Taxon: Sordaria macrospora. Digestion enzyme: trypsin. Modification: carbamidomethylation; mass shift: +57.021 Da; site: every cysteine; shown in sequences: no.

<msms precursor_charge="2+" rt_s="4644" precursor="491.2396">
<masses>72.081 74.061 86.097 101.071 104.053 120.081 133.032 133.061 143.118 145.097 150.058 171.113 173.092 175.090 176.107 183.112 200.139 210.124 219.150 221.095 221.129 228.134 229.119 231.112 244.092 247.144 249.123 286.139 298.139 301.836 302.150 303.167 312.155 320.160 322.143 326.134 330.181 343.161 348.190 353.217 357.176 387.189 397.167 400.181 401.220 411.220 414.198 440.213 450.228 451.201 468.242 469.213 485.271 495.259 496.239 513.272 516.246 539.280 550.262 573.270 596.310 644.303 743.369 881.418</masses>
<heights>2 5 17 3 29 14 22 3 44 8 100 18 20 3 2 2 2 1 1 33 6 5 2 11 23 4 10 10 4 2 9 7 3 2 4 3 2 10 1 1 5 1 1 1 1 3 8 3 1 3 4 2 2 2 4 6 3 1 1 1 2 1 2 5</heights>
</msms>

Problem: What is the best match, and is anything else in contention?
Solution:
  GLDQVFTAM - almost certain

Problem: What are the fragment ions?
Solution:
72.081,V immonium
74.061,T immonium
86.097,L/I immonium
101.071,Q immonium
104.053,M immonium
120.081,F immonium
143.118,a2
145.097,internal-TA-CO
150.058,y1
171.113,b2
173.092,internal-TA
200.139,internal-QV-CO
219.150,internal-VF-CO
221.095,y2
221.129,internal-FT-CO
228.134,internal-QV
229.119,internal-LD
231.112,internal-FT-H2O
244.092,internal-DQ
247.144,internal-VF
249.123,internal-FT
286.139,b3
302.150,internal-FTA-H2O
320.160,internal-FTA
322.143,y3
330.181,internal-VFT-H2O
343.161,internal-DQV
348.190,internal-VFT
357.176,internal-LDQ
397.167,b4-NH3
414.198,b4
451.201,y4-H2O
469.213,y4
485.271,a5
495.259,b5-H2O
496.239,b5-NH3
513.272,b5
743.369,b7-H2O